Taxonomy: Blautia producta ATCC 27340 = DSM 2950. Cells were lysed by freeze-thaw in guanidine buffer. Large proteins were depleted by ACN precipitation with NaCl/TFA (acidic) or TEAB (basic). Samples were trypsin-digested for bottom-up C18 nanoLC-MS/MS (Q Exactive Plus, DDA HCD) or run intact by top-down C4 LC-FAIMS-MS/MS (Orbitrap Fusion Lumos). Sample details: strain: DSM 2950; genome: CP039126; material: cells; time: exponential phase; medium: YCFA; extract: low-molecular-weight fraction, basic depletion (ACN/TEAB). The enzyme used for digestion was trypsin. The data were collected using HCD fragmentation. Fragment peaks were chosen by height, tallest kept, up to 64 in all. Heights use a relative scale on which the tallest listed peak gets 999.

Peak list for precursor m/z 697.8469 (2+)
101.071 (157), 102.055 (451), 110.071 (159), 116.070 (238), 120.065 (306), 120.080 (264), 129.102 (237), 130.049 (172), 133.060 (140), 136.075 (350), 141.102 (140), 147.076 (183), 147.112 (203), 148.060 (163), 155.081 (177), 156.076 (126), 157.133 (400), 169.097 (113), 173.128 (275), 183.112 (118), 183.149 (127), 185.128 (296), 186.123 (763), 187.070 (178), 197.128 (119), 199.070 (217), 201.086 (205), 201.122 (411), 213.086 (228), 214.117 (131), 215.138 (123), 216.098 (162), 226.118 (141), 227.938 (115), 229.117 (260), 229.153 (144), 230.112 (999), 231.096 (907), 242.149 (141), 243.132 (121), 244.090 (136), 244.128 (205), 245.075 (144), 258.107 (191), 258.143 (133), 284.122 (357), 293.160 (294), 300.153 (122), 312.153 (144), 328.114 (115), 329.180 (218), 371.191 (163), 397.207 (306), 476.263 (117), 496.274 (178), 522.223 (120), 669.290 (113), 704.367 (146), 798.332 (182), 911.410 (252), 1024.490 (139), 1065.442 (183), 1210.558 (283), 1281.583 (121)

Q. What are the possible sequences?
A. IAGELLEFMN[Deamidated]EK (0.95)

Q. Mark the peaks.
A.
immonium E	102.055
a2	157.133
b2	185.128
y10	1210.558
immonium F	120.080
y7	911.410
y1-H2O	129.102
y1	147.112
y6	798.332
b4	371.191
b3	242.149
y8	1024.490
y2-H2O	258.143
y11	1281.583
y4	522.223
y5	669.290

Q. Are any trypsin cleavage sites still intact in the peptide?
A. Zero.

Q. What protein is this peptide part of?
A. Uncharacterized protein (GXM18_17625, A0ABX6JEF5), residues 9 to 20.